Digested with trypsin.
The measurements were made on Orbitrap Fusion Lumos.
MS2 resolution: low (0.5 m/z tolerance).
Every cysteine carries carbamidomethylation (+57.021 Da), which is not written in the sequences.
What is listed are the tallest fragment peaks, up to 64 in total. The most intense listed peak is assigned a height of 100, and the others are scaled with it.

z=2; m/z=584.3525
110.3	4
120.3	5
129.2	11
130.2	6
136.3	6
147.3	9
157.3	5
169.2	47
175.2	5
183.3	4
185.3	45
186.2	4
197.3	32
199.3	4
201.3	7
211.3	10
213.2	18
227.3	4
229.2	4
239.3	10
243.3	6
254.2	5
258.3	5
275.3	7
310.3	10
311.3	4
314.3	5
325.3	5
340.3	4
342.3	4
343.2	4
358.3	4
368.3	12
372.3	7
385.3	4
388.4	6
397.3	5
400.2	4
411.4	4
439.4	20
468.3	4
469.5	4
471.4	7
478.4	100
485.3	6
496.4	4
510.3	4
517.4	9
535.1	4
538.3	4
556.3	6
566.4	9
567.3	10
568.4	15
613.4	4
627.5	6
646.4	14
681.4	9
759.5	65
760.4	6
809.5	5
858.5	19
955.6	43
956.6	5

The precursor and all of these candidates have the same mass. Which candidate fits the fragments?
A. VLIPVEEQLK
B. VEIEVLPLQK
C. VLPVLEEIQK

Selected: C, VLPVLEEIQK. A count of matched b and y ions gives 8 for A, 8 for B and 12 for C.

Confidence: 99%
Identified fragments:
y1: 147.3
y2: 275.3
y3: 388.4
y4: 517.4
y5: 646.4
y6: 759.5
y7: 858.5
y8: 955.6
y8++: 478.4
b2: 213.2
b3: 310.3
y1-H2O: 129.2
y2-NH3: 258.3
a2: 185.3
y6 iso1: 760.4
y8 iso1: 956.6